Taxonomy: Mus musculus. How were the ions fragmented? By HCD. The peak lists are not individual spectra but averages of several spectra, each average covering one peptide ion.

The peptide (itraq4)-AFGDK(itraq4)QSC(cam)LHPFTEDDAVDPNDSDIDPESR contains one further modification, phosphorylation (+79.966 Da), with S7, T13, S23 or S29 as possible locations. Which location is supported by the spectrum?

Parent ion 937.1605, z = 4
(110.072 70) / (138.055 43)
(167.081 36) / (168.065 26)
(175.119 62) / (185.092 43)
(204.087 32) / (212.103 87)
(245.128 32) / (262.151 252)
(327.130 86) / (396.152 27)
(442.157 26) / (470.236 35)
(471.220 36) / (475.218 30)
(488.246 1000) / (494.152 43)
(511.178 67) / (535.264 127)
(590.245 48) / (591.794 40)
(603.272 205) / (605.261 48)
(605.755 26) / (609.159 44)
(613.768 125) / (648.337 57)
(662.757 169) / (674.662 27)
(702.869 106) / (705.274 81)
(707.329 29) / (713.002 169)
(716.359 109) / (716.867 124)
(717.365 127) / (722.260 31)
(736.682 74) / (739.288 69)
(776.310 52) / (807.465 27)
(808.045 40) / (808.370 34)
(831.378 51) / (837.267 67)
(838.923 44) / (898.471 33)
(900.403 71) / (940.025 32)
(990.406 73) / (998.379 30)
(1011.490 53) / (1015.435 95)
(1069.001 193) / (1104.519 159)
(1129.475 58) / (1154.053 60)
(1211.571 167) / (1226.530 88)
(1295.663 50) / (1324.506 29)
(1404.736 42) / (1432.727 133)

The modification sits at S23, so the peptide is (itraq4)-AFGDK(itraq4)QSC(cam)LHPFTEDDAVDPNDS(ph)DIDPESR. Compatible with y2 at 262.151, y4 at 488.246 and y5 at 603.272: S23. Not compatible: S29. The evidence from y11²⁺ at 662.757, b16³⁺ at 713.002 and b16²⁺ at 1069.001 fits S23 and not T13. It is S23, and not S7, that fits y11²⁺ at 662.757, b16³⁺ at 713.002 and b16²⁺ at 1069.001.

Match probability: 99%
Ion assignments: 110.07: imm H | 175.12: y1 | 212.10: int PN | 245.13: y2-NH3 | 262.15: y2 | 327.13: int DPN | 442.16: int DPND | 470.24: y4-H2O | 471.22: y4-NH3 | 475.22: int PFTE | 488.25: y4 | 535.26: b4 | 590.25: int PFTED | 591.79: b8²⁺ | 603.27: y5 | 609.16: int PNDS(ph)D | 613.77: y11-H3PO4²⁺ | 648.34: b9²⁺ | 662.76: y11²⁺ | 674.66: b15³⁺ | 705.27: int PFTEDD | 713.00: b16³⁺ | 716.36: y6 | 716.87: b10²⁺ | 717.37: b10²⁺ isotope | 736.68: b17³⁺ | 807.47: b5 | 808.05: b19³⁺ | 808.37: b19³⁺ isotope | 831.38: y7 | 838.92: b12²⁺ | 900.40: y8-H3PO4 | 998.38: y8 | 1011.49: b15²⁺ | 1015.44: y9-H3PO4 | 1069.00: b16²⁺ | 1104.52: b17²⁺ | 1129.48: y10-H3PO4 | 1154.05: b18²⁺ | 1211.57: b19²⁺ | 1226.53: y11-H3PO4 | 1295.66: b9 | 1324.51: y11 | 1404.74: a10 | 1432.73: b10